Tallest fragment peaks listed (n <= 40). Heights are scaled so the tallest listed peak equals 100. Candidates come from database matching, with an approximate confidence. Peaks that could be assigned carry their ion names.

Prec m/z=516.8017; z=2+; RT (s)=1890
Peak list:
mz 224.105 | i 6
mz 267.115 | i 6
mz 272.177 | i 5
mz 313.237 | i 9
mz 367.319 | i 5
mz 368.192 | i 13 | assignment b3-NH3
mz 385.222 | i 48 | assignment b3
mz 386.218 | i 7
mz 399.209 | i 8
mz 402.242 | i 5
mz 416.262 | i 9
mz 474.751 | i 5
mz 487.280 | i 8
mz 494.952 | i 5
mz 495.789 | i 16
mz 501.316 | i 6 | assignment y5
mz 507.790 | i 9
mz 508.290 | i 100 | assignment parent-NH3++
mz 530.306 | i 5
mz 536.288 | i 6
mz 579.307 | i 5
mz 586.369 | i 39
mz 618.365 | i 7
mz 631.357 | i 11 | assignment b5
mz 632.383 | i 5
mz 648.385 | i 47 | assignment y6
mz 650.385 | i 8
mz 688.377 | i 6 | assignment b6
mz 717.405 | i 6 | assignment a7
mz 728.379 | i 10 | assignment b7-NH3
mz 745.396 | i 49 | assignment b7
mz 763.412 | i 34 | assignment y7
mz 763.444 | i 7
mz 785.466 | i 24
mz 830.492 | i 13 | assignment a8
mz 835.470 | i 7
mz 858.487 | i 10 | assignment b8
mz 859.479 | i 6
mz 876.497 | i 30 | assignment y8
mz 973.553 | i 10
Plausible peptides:
1. RIDFVGGIR	0.99
Modifications: none
Calculated mass: 1031.5876 Da
Mass error: +1.2 ppm
Explained intensity: 62%
Observed mass: 1031.589 Da

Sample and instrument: Proteolysis was carried out with trypsin. Run on timsTOF Pro.